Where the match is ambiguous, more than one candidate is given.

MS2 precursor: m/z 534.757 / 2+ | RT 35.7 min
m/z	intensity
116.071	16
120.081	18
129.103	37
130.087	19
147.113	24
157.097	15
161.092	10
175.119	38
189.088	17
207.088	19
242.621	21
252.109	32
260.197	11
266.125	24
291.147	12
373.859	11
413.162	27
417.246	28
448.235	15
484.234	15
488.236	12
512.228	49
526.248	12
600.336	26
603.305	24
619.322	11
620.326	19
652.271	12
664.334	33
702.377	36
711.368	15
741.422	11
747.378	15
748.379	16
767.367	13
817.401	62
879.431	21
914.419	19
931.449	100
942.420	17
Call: HNDVADLER
Match confidence: 99%
PTMs: none
Precursor neutral mass: 1067.499 Da
Stretches of unproven order: A5-D6, L7-E8
Ion assignments: [(175.119, "y1"), (252.109, "b2"), (417.246, "y3"), (526.248, "prec-NH3++"), (603.305, "y5"), (652.271, "b6"), (702.377, "y6"), (817.401, "y7"), (914.419, "y8-NH3"), (931.449, "y8")]

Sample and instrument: Species: Mus musculus. Digestion of the proteins employed trypsin. Precursors were fragmented using HCD; instrument: Orbitrap Exploris 480.